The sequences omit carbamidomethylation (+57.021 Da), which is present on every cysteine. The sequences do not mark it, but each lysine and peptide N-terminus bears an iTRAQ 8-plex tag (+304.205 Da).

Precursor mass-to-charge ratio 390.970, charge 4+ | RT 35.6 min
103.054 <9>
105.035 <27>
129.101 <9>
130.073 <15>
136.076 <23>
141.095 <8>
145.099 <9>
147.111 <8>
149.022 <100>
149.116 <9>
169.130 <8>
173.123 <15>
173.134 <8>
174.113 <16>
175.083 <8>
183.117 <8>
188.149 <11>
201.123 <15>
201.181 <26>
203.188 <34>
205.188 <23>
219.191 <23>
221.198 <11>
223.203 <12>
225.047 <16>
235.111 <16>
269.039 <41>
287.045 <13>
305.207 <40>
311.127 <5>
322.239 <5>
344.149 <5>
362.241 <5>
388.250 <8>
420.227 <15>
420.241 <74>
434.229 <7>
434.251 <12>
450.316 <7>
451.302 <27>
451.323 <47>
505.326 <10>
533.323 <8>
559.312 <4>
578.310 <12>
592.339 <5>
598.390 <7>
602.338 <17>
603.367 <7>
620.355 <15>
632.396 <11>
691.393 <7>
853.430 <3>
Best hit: DLSLDDFK (98%)
Modifications: only the fixed ones; Calculated mass: 1559.8656 Da; Protein: Thioredoxin-dependent peroxide reductase, mitochondrial (PRDX3, A0ABI7WRS3); Taxon: Felis catus
Matched peaks:
420.241,b1
451.323,y1
602.338,b3-18
620.355,b3
505.326,a2
533.323,b2
598.390,y2

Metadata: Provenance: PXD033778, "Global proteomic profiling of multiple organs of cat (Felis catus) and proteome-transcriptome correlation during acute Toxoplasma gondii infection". Organism(s): Felis catus. Recorded for this sample: time: 7 days post-infection. Enzyme: trypsin. Spectra were acquired on TripleTOF 5600.